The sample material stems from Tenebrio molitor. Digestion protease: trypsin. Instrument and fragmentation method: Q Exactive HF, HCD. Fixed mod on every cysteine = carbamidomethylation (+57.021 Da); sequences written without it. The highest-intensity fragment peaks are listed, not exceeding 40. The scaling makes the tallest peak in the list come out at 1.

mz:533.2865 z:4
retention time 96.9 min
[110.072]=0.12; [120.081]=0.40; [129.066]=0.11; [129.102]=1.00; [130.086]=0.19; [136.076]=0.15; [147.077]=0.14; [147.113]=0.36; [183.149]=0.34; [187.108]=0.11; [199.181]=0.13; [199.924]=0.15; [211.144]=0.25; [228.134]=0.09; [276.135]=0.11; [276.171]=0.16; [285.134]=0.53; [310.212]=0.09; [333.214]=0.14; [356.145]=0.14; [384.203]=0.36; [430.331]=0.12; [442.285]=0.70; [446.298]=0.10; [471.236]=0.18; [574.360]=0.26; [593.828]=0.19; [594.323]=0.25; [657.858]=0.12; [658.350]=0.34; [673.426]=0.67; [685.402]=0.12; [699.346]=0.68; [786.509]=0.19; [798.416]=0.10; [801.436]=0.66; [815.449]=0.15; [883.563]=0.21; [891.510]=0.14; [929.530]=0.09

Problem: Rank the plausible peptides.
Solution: {"FHVSLDVQQFKPEEISVK": "firm"}

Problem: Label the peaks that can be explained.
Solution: 147.113 y1, 333.214 y3, 446.298 y4, 801.436 y7, 929.530 y8, 285.134 b2, 384.203 b3, 471.236 b4, 699.346 b6, 798.416 b7, 129.102 y1-H2O, 130.086 y1-NH3, 593.828 y10-H2O^2, 594.323 y10-NH3^2, 657.858 y11-H2O^2, 658.350 y11-NH3^2, 187.108 internal VS, 228.134 internal VQ, 276.135 internal QF, 276.171 internal FK, 356.145 internal PEE, 110.072 imm. H, 120.081 imm. F

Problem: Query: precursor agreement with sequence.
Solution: The deviation from the calculated m/z of 533.2862 is +0.6 ppm.